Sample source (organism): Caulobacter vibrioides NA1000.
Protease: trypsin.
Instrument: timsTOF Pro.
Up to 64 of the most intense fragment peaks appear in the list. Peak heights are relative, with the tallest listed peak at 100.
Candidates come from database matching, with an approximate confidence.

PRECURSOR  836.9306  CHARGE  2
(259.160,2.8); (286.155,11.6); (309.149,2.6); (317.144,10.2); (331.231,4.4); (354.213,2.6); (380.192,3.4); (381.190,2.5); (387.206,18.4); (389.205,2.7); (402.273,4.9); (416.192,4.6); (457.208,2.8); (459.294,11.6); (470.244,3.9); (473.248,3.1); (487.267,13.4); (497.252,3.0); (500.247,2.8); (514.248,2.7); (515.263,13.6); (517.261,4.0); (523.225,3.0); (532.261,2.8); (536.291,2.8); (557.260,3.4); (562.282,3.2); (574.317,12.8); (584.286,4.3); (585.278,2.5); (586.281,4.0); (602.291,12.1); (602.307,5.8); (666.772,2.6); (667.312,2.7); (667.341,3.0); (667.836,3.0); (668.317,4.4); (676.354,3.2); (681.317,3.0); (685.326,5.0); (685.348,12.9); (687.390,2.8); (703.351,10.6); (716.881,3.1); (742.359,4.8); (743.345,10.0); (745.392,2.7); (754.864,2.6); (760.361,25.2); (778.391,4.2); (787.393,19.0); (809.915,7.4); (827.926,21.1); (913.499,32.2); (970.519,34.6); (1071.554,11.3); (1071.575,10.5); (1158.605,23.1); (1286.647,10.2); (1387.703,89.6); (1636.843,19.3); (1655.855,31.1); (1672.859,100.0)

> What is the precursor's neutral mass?
The m/z less the proton mass (1.00728), all multiplied by 2, is 1671.847 Da.

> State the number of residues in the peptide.
The peptide has 17 residues.

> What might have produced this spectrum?
VWTGASTGPELDGALAK (confidence 99%)

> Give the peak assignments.
p 1672.859, y15 1387.703, y10 970.519, y9 913.499, b8 760.361, y12 1158.605, p-H2O++ 827.926, y16++ 787.393, b3 387.206, b5 515.263, a5 487.267, y15-H2O++ 685.348, y6 574.317, b6 602.291, b2 286.155, y5 459.294, b7 703.351, y11 1071.575, internal TGAS 317.144, y14 1286.647, b7-H2O 685.326, y4 402.273, b8-H2O 742.359, internal WTGA 416.192, y3 331.231, b6-H2O 584.286, y16-H2O++ 778.391, b5-H2O 497.252, y11++ 536.291, y7 687.390

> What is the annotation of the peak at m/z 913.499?
m/z 913.499: y9, the last 9 residues (PELDGALAK), charge 1+.

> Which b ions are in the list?
b2, b3, b5, b6, b7 and b8.

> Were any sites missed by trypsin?
None.